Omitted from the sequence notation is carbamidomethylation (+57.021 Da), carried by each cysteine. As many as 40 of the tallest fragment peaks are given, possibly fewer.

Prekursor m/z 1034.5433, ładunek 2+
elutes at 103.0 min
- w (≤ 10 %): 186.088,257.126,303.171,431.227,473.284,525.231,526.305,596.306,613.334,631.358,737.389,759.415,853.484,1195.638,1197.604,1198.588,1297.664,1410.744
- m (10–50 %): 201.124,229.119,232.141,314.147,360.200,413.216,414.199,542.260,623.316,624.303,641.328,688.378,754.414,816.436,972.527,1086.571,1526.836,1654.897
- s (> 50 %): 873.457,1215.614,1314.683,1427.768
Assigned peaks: 1314.683 y(15), 1427.768 y(16), 873.457 y(11), 1215.614 y(14), 1086.571 y(13), 641.328 b(6), 1526.836 y(17), 542.260 b(5), 688.378 y(8), 972.527 y(12), 754.414 b(7), 360.200 y(4), 816.436 y(10), 229.119 b(2), 414.199 b(4), 624.303 b(6)-NH3, 314.147 internal-GQQ, 232.141 y(2), 201.124 a(2), 1654.897 y(18), 413.216 internal-GQQV, 623.316 b(6)-H2O, 853.484 b(8), 1195.638 b(11), 759.415 y(9), 473.284 y(5), 186.088 internal-GQ, 1197.604 y(14)-H2O, 613.334 a(6), 737.389 b(7)-NH3, 1297.664 y(15)-NH3, 1198.588 y(14)-NH3, 525.231 b(5)-NH3, 257.126 internal-QQ, 631.358 y(7), 1410.744 y(16)-NH3
Interpretation: DLGQQVIVENVGGAGGTLGAGR - 0.99
Modified residues: none
Formula: C86H146N28O31
Calculated monoisotopic mass: 2067.0709 Da
Mass error: +0.6 ppm
Share of listed intensity explained: 96%
Cleavages seen: 16 of 21

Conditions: enzyme=trypsin. The instrument was Q Exactive.